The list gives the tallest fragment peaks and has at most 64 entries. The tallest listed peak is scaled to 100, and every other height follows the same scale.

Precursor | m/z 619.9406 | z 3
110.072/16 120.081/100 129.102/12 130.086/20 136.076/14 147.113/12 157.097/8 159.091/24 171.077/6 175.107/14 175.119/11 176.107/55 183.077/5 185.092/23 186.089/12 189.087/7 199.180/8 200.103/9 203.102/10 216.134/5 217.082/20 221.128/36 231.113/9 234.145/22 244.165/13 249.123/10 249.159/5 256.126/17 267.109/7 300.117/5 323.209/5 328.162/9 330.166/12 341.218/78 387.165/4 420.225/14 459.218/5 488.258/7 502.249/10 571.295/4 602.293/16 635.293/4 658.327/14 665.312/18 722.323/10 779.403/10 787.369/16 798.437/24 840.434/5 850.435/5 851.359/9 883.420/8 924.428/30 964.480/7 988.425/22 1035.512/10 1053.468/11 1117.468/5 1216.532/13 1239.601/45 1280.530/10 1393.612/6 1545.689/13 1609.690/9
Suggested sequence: FTSELYEHESM[Oxidation]QANR
P(correct): 0.99
Not ruled out: none found
Chemical formula: C78H116N22O29S; Theoretical neutral mass: 1856.7999 Da; Intensity explained: 40%
Fragment annotation:
* 110.072 = immonium H
* 120.081 = immonium F
* 136.076 = immonium Y
* 175.119 = y1
* 221.128 = a2
* 231.113 = b2-H2O
* 249.123 = b2
* 330.166 = SEL internal
* 488.258 = y4
* 571.295 = y5-CH4SO
* 635.293 = y5
* 658.327 = y6-CH4SO
* 722.323 = y6
* 787.369 = y7-CH4SO
* 851.359 = y7
* 924.428 = y8-CH4SO
* 988.425 = y8
* 1053.468 = y9-CH4SO
* 1117.468 = y9
* 1216.532 = y10-CH4SO
* 1280.530 = y10
* 1393.612 = y11
* 1545.689 = y13-CH4SO
* 1609.690 = y13

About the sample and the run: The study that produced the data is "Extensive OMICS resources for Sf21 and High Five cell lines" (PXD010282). The study's record names Spodoptera frugiperda and Trichoplusia ni. Sample details: strain: Sf21; material: cells; extract: tryptic peptides, high pH reversed-phase prefractionated; method: MaxQuant Andromeda peak list, HCD FTMS. For digestion, trypsin was used. The software merged each recognised isotope cluster into one peak at charge 1.